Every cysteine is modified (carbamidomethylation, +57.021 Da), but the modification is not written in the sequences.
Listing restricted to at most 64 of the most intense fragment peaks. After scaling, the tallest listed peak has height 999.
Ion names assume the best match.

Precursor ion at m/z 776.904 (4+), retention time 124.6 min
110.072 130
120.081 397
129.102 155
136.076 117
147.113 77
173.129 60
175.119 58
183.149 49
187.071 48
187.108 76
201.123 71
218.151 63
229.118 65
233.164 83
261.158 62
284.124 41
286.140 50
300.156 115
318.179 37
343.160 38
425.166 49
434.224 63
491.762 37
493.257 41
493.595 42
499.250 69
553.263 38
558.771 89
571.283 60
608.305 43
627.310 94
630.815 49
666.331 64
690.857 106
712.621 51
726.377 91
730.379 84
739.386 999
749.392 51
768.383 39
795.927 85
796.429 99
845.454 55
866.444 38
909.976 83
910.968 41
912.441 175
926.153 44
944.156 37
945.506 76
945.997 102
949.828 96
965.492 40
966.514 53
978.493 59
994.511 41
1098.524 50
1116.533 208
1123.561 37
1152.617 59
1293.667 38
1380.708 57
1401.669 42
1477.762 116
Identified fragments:
y1 +K 147.113
y2 +A 218.151
y4 +SE 434.224
y5 +H 571.283
y12 1380.708
y12(2+) 690.857
y13 +P 1477.762
y13(2+) 739.386
y13(3+) 493.257
y14(2+) +L 795.927
y16(2+) +DL 909.976
y17(2+) +A 945.506
b5 499.250
b6 +Q 627.310
b7 +V 726.377
b9 +AD 912.441
b11 +FG 1116.533
b14 +VAD 1401.669
y1-H2O 129.102
y2-NH3 201.123
y13-H2O(2+) 730.379
b11-H2O 1098.524
int. AD 187.071
int. DL 229.118
int. VAD 286.140
int. ADL 300.156
int. GVAD 343.160
int. PPDD 425.166
int. PPDDK 553.263
immonium H 110.072
immonium F 120.081
y13(3+)+i 493.595
y14(2+)+i 796.429
Best hit: SPSQVQVADFGVADLLPPDDKQLLHSEAK (confidence 98%)
Molecular formula: C137H218N36O46 | Monoisotopic mass: 3103.5826 Da | Explained intensity: 69% | Backbone bonds with an ion: 15 of 28 | Species: Mus musculus | Precursor neutral mass: 3103.587 Da | Stretches of unproven order: S1-V5, A8-D9, F10-G11, P18-L24, S26-E27

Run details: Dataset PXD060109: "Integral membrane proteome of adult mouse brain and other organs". Source species: Mus musculus. Recorded for this sample: genotype: wild type; material: intestine; extract: integral membrane fraction (carbonate-extracted); time: adult. Proteins were digested with trypsin.